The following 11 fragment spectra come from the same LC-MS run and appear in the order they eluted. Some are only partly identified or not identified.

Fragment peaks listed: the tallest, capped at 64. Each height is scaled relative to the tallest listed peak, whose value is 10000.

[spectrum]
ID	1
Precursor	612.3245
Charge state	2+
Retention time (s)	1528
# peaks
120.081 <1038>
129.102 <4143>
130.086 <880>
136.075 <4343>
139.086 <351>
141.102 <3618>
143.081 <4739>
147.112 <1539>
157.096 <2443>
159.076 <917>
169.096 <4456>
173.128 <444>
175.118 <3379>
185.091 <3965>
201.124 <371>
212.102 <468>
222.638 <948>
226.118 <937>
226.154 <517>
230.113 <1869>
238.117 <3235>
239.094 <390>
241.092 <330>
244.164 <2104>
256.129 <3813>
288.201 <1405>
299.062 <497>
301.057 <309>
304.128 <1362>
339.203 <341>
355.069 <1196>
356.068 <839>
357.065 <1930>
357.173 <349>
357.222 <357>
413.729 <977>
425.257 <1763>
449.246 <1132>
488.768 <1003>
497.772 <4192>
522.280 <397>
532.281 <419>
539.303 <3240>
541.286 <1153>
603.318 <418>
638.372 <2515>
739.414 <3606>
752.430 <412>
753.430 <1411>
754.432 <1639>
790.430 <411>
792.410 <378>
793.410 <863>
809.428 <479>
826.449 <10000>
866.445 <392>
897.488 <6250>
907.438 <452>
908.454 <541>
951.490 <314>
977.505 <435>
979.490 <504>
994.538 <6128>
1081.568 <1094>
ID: AASPASTVNHLR (secure)
Theoretical neutral mass: 1222.6418 Da
Peak labels:
175.118 → y1
288.201 → y2
425.257 → y3
539.303 → y4
638.372 → y5
739.414 → y6
826.449 → y7
413.729 → y7(2+)
897.488 → y8
449.246 → y8(2+)
994.538 → y9
497.772 → y9(2+)
1081.568 → y10
541.286 → y10(2+)
143.081 → b2
230.113 → b3
522.280 → y4-17
809.428 → y7-17
977.505 → y9-17
488.768 → y9-18(2+)
532.281 → y10-18(2+)
212.102 → b3-18
603.318 → p-18(2+)
141.102 → internal PA-28
157.096 → internal SP-28
159.076 → internal AS
169.096 → internal PA
173.128 → internal TV-28
185.091 → internal SP
201.124 → internal TV
238.117 → internal ASP-18
256.129 → internal ASP
357.173 → internal PAST

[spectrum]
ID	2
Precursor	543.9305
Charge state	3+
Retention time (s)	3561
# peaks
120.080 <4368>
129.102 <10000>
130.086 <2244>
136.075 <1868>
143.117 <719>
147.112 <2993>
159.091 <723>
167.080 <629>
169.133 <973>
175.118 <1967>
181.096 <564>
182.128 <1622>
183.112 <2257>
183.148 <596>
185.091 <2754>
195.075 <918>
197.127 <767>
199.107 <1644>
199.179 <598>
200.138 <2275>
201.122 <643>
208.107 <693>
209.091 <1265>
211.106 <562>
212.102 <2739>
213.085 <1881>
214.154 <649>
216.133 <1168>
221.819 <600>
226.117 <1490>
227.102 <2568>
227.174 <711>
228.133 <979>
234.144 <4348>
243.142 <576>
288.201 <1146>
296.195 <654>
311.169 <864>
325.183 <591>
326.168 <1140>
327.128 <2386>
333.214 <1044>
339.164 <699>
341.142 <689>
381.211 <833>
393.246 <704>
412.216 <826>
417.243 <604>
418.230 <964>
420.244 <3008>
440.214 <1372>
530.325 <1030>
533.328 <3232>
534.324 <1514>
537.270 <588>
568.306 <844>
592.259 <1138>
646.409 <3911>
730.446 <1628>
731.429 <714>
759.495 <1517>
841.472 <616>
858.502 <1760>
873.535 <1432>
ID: KNPEVPVNFAEFSK plus an aluminium ion in place of three protons (+23.958 Da), site not determined (uncertain)
Peak labels:
147.112 → y1
234.144 → y2
381.211 → y3
243.142 → b2
568.306 → b5
129.102 → y1-18
130.086 → y1-17
216.133 → y2-18
226.117 → b2-17
120.080 → imm. F

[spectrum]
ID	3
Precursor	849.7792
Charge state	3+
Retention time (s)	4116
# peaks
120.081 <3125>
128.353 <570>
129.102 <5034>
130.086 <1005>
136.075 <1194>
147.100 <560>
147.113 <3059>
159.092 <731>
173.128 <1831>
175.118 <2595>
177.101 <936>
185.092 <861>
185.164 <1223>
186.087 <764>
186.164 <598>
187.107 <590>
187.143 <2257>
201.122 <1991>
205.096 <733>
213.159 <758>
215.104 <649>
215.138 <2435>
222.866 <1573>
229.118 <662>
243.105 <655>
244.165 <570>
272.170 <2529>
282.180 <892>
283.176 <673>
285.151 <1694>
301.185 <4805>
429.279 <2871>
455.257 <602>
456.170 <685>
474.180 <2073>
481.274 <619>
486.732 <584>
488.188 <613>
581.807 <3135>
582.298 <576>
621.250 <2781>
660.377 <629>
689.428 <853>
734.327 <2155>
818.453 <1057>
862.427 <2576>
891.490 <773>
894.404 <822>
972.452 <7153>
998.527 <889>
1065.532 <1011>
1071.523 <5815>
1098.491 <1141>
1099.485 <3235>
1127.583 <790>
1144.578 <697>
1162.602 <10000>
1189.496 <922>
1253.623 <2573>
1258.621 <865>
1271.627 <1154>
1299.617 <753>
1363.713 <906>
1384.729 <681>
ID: KAELNSDVDVISLPSSSDFIKPGK at M+1 (probable)
Theoretical neutral mass: 2545.3275 Da
Peak labels:
147.113 → y1
301.185 → y3
429.279 → y4
689.428 → y6
891.490 → y8
1065.532 → y10
1162.602 → y11
581.807 → y11(2+)
972.452 → b9
486.732 → b9(2+)
1071.523 → b10
1271.627 → b12
1384.729 → b13
129.102 → y1-18
130.086 → y1-17
187.107 → y2-17
283.176 → y3-18
1144.578 → y11-18
1253.623 → b12-18
173.128 → internal IS-28
185.092 → internal PS
185.164 → internal VI-28
201.122 → internal IS
213.159 → internal VI
474.180 → internal PSSSD
621.250 → internal PSSSDF
120.081 → imm. F

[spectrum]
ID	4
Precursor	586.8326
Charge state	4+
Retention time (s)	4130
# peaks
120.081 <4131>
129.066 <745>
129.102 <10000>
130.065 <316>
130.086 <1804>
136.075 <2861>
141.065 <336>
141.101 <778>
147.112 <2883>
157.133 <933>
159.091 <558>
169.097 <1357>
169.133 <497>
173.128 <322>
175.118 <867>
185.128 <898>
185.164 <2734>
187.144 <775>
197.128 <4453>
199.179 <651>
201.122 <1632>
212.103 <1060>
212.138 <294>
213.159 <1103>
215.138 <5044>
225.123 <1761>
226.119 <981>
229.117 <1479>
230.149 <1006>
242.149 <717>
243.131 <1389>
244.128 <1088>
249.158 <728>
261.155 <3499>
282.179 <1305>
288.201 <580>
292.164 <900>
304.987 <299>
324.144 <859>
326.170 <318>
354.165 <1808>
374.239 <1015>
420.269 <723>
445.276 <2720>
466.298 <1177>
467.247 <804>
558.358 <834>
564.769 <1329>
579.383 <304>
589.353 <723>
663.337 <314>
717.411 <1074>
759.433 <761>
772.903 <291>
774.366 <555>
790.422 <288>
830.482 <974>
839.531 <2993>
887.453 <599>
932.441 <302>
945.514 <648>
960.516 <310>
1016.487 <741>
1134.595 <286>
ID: ELELYKEELQTKPALLAINK at M+1 (probable)
Theoretical neutral mass: 2342.3097 Da
Peak labels:
147.112 → y1
261.155 → y2
374.239 → y3
445.276 → y4
558.358 → y5
839.531 → y8
420.269 → y8(2+)
243.131 → b2
129.102 → y1-18
130.086 → y1-17
244.128 → y2-17
225.123 → b2-18
354.165 → b3-18
467.247 → b4-18
887.453 → b7-18
1016.487 → b8-18
215.138 → a2
282.179 → internal PAL
466.298 → internal PALLA
579.383 → internal PALLAI
136.075 → imm. Y

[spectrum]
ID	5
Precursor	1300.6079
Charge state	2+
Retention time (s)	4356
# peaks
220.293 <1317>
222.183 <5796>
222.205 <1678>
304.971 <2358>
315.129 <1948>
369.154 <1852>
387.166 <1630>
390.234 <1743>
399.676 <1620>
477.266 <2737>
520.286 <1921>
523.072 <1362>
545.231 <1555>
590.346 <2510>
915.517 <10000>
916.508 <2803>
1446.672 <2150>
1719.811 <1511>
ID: EWAASSTFSSVC[Carbamidomethyl]NQQPLDLSSGVK at M+2 (favoured); else EWAASSTFSSVC[Carbamidomethyl]N[Deamidated]QQPLDLSSGVK at M+1 (outside chance)
Either deamidation, or the instrument picked a heavier isotope.
Peak labels for the leading candidate:
390.234 → y4
477.266 → y5
590.346 → y6
915.517 → y9
387.166 → b3
545.231 → b5
369.154 → b3-18

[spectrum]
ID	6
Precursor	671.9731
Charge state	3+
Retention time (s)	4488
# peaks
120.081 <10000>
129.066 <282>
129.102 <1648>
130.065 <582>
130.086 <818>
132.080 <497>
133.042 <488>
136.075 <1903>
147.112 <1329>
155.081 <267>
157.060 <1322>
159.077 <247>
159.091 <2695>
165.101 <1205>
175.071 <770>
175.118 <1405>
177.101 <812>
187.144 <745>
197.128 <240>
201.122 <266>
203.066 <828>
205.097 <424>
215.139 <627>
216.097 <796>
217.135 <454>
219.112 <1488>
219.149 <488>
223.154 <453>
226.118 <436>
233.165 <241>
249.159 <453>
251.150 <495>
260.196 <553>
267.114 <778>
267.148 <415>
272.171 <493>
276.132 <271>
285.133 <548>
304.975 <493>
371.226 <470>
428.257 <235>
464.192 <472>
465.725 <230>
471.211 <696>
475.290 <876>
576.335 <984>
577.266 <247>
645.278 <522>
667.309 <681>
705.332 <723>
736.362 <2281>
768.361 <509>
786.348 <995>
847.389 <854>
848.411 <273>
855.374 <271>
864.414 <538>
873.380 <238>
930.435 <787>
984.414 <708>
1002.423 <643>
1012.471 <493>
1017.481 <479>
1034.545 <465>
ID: SDWFHISEFQC[Carbamidomethyl]TSQLK at M+1 (secure)
Theoretical neutral mass: 2011.9098 Da
Peak labels:
147.112 → y1
260.196 → y2
475.290 → y4
576.335 → y5
736.362 → y6
864.414 → y7
203.066 → b2
786.348 → b6
873.380 → b7
1002.423 → b8
129.102 → y1-18
130.086 → y1-17
371.226 → y3-17
847.389 → y7-17
768.361 → b6-18
855.374 → b7-18
984.414 → b8-18
175.071 → a2
201.122 → internal IS
216.097 → internal SQ
223.154 → internal HI-28
251.150 → internal HI
276.132 → internal FQ
285.133 → internal FH
471.211 → internal WFH
120.081 → imm. F
133.042 → imm. C(cam)
159.091 → imm. W

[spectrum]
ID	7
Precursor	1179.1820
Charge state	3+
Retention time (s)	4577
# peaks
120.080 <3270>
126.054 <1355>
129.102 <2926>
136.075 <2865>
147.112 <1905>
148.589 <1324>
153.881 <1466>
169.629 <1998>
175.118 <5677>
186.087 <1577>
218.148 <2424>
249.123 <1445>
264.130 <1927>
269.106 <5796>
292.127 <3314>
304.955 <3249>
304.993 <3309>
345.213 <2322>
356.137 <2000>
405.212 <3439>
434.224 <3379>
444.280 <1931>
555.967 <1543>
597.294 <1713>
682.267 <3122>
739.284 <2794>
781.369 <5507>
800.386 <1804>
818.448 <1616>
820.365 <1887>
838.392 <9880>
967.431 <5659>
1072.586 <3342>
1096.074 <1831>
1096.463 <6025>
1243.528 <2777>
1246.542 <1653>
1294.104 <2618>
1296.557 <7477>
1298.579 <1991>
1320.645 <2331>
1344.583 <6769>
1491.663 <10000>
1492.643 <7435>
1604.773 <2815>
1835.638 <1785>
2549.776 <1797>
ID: MHSYYGPPSYLGQSM[Oxidation]SQIFTFEEGPSYSEAK at M+1 (secure)
Theoretical neutral mass: 3533.5432 Da
Peak labels:
147.112 → y1
218.148 → y2
434.224 → y4
597.294 → y5
781.369 → y7
838.392 → y8
967.431 → y9
1096.463 → y10
1243.528 → y11
1344.583 → y12
1491.663 → y13
1604.773 → y14
269.106 → b2
356.137 → b3
682.267 → b5
739.284 → b6
1296.557 → b11
129.102 → y1-18
186.087 → internal GQ
249.123 → internal FT
120.080 → imm. F
136.075 → imm. Y

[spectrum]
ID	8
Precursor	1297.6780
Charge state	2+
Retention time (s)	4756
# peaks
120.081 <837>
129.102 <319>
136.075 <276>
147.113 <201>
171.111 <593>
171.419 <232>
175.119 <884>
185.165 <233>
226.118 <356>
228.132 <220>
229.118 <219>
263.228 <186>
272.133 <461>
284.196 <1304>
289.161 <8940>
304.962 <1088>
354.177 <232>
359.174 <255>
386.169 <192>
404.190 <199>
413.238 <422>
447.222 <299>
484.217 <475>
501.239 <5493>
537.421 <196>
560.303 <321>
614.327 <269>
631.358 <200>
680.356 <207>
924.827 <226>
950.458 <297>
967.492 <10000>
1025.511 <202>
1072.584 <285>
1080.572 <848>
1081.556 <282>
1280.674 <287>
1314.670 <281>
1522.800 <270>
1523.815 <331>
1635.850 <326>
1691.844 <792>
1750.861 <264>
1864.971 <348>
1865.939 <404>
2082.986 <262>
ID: VALVEFADNLNQSLIPQQIPN[Deamidated]NR (probable); else VALVEFADNLNQSLIPQQIPNN[Deamidated]R (outside chance)
Positional isomers that this scan does not fully resolve.
Theoretical neutral mass: 2593.3500 Da
Peak labels for the leading candidate:
175.119 → y1
289.161 → y2
404.190 → y3
501.239 → y4
614.327 → y5
967.492 → y8
1080.572 → y9
1280.674 → y11
1522.800 → y13
1635.850 → y14
1864.971 → y16
171.111 → b2
284.196 → b3
1072.584 → b10
1314.670 → b12
272.133 → y2-17
484.217 → y4-17
950.458 → y8-17
226.118 → internal PQ
228.132 → internal NL
229.118 → internal VE
354.177 → internal PQQ
413.238 → internal ALVE
447.222 → internal VEFA
120.081 → imm. F
1523.815 → y13 iso1

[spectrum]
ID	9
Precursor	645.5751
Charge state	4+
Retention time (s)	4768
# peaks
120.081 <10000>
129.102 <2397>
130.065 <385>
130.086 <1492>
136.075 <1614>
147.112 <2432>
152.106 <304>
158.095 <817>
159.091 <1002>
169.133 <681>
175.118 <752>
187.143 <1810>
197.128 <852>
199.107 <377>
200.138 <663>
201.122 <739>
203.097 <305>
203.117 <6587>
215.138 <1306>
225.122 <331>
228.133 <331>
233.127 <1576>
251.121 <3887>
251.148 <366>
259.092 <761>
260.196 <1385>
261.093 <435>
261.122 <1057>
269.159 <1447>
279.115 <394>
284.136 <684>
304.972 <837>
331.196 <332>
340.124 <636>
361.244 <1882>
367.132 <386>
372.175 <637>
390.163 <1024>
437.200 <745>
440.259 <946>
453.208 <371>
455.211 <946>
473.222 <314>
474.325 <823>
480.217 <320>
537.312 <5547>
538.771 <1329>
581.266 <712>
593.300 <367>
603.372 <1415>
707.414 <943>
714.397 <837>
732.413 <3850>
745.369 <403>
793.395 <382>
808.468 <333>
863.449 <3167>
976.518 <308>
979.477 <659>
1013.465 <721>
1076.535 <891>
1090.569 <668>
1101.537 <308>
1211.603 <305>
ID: FMN[Deamidated]SHLQKPYEINLMEELTLK (favoured)
Peak labels:
147.112 → y1
260.196 → y2
361.244 → y3
474.325 → y4
603.372 → y5
732.413 → y6
863.449 → y7
1090.569 → y9
279.115 → b2
745.369 → b12(2+)
129.102 → y1-18
130.086 → y1-17
714.397 → y6-18
251.121 → a2
187.143 → internal LT-28
197.128 → internal LT-18
200.138 → internal IN-28
215.138 → internal LT
228.133 → internal IN
233.127 → internal PY-28
251.148 → internal HL
259.092 → internal EE
261.122 → internal PY
340.124 → internal N[Deamidated]SH
372.175 → internal EEL
390.163 → internal PYE
453.208 → internal N[Deamidated]SHL
473.222 → internal EELT
120.081 → imm. F
136.075 → imm. Y

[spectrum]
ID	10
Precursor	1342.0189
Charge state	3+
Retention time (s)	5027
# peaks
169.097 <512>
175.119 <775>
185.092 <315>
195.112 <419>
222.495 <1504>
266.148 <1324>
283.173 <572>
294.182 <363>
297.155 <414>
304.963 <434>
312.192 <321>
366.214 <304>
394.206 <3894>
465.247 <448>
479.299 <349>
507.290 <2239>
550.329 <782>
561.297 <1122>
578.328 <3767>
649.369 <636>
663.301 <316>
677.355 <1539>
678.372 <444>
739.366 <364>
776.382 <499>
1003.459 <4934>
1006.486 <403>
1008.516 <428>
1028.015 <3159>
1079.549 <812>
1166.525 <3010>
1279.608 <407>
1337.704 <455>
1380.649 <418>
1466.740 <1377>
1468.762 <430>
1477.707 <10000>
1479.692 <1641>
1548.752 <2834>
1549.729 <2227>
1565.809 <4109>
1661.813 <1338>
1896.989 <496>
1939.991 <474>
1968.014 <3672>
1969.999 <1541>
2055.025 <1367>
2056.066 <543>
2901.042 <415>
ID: AAIEDYLLPTHLEVPSFAPPAQLAPTIYPSEEGVTER at M+2 (probable)
Theoretical neutral mass: 4021.0361 Da
Peak labels:
175.119 → y1
561.297 → y5
1003.459 → y9
1166.525 → y10
1279.608 → y11
1380.649 → y12
1477.707 → y13
739.366 → y13(2+)
1548.752 → y14
1661.813 → y15
2055.025 → y19
1028.015 → y19(2+)
663.301 → b6
776.382 → b7
1337.704 → b12
1466.740 → b13
1565.809 → b14
1896.989 → b17
1968.014 → b18
1939.991 → y18-18
169.097 → internal AP
185.092 → internal PS
195.112 → internal PP
266.148 → internal APP
294.182 → internal LPT-18
297.155 → internal PAQ
312.192 → internal LPT
394.206 → internal PPAQ
507.290 → internal PPAQL
578.328 → internal PPAQLA
677.355 → internal PTHLEV

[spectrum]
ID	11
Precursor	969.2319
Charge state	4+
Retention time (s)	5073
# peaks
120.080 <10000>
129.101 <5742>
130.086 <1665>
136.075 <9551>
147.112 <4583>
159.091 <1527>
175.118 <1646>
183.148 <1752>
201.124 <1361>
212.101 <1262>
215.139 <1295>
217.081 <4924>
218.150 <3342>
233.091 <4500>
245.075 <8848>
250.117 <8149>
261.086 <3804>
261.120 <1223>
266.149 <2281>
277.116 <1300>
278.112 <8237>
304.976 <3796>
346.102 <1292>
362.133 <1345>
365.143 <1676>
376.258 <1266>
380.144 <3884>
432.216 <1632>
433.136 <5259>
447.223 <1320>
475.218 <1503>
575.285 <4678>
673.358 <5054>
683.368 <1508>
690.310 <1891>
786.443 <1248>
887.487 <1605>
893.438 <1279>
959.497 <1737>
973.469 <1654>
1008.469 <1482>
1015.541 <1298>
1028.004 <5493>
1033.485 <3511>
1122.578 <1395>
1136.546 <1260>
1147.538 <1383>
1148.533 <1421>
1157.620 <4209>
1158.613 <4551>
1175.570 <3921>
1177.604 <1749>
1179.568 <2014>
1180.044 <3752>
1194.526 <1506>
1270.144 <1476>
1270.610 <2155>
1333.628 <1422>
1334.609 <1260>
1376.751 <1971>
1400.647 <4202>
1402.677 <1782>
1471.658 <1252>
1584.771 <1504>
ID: YDTILVEVSGHDAPPAILTFEEANLC[Carbamidomethyl]QTLNNNIAK at M+3 (probable)
Theoretical neutral mass: 3869.9146 Da
Peak labels:
147.112 → y1
218.150 → y2
673.358 → y6
786.443 → y7
887.487 → y8
1015.541 → y9
1175.570 → y10
1402.677 → y12
380.144 → b3
1400.647 → b13
129.101 → y1-18
130.086 → y1-17
201.124 → y2-17
1584.771 → y14-18
261.086 → b2-18
362.133 → b3-18
475.218 → b4-18
266.149 → internal APP
120.080 → imm. F
136.075 → imm. Y

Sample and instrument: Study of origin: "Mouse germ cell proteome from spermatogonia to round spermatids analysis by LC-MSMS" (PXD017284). The specimen is from Mus musculus. Sample conditions: material: male germ cells; fraction: fraction 3. Enzyme: trypsin. Precursors were fragmented using HCD; instrument: Q Exactive HF.